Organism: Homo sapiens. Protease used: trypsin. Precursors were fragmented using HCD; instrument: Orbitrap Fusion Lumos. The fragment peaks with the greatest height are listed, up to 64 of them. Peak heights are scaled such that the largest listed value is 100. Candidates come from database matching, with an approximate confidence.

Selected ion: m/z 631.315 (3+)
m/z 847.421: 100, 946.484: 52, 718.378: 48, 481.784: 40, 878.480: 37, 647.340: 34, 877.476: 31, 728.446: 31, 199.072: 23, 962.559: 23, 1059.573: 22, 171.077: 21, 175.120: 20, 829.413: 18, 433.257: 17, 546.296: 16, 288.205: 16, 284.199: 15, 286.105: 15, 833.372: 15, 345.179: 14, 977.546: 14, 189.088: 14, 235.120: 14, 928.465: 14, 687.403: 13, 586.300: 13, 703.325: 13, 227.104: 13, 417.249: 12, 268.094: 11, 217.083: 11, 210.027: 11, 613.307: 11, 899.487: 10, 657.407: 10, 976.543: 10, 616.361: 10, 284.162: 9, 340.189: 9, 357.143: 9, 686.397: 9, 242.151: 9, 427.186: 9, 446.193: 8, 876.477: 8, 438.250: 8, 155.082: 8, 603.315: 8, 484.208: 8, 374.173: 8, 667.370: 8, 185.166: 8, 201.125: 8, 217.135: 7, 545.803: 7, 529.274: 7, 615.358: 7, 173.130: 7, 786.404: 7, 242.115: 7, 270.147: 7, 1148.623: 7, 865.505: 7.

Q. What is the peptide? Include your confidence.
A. N(+0.98)TSAASTAQLVEATEELR (near certain)

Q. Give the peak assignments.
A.
ion	m/z
y7+	847.42
y8+	946.48
y6+	718.38
y5+	647.34
b2-H2O+	199.07
y9+	1059.57
y1+	175.12
y7-H2O+	829.41
y4+	546.30
y2+	288.21
b3-H2O+	286.11
b9+	833.37
a2+	189.09
y3+	417.25
b2+	217.08
b4-H2O+	357.14
int(QL)	242.15
b5+	446.19
y15-NH3++	786.40